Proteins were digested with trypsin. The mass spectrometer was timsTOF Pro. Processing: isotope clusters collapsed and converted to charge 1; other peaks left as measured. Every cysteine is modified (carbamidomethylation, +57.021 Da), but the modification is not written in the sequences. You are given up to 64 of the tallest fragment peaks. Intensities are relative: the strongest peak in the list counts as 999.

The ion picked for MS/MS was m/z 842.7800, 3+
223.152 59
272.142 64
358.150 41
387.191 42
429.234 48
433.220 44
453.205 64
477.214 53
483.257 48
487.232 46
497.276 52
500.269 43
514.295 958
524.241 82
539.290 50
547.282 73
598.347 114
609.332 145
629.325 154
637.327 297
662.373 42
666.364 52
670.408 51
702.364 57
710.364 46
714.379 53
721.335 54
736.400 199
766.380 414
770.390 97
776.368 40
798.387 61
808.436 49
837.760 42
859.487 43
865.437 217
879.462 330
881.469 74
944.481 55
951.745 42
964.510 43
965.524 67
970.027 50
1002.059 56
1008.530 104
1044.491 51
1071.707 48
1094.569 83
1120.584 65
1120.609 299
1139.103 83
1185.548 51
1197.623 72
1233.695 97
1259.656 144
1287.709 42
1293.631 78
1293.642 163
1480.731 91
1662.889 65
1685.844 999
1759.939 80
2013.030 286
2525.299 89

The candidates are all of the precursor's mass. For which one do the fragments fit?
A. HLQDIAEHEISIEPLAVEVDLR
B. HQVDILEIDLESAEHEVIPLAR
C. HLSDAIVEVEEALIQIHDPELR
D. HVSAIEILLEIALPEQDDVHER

Choose C, HLSDAIVEVEEALIQIHDPELR. The number of matched b and y ions is 0 for A, 1 for B, 17 for C and 1 for D.

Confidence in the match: 0.99
Annotation: 223.152 [a2], 433.220 [b8^2], 453.205 [b4], 497.276 [y4-NH3], 514.295 [y4], 524.241 [b5], 547.282 [b10^2], 609.332 [a6], 629.325 [y5], 637.327 [b6], 736.400 [b7], 766.380 [y6], 865.437 [b8], 879.462 [y7], 964.510 [b9], 1002.059 [y17^2], 1120.609 [y9], 1233.695 [y10], 1287.709 [y11-NH3], 1293.631 [b12], 2013.030 [b18]